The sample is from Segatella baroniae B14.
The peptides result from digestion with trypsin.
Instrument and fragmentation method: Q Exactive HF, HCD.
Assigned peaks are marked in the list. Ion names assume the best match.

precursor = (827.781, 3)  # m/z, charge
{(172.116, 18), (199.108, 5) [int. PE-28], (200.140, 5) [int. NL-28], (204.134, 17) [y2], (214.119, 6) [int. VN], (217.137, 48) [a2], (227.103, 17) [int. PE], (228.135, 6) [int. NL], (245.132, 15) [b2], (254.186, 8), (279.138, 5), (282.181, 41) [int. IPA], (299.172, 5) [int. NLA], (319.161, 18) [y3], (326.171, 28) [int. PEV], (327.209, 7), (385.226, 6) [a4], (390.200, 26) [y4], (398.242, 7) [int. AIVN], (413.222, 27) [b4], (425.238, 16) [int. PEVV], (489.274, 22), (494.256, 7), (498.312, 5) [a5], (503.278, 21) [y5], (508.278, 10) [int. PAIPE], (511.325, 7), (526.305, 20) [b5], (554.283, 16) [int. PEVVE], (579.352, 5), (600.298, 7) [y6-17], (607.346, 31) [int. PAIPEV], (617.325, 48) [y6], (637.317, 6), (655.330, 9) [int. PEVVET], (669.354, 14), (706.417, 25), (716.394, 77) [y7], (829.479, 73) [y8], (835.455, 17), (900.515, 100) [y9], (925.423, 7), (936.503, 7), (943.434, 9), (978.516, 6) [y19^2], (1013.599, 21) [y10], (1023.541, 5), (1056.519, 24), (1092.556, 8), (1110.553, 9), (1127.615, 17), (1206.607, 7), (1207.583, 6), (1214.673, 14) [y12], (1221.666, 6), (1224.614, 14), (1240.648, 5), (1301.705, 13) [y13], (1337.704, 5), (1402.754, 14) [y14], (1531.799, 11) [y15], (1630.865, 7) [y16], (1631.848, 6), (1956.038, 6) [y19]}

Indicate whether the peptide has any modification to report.
No, none to report.

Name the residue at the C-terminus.
K (lysine).

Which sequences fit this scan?
MIPAIPEVVETSSNLAIVNIADGK
Chance of being right: 99%

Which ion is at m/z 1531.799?
At m/z 1531.799: y15, corresponding to the last 15 residues (ETSSNLAIVNIADGK), charge 1+.

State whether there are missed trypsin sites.
Zero.

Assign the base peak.
m/z 900.515 = y9; the last 9 residues (AIVNIADGK), charge 1+.

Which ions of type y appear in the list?
y2, y3, y4, y5, y6, y7, y8, y9, y10, y12, y13, y14, y15, y16 and y19.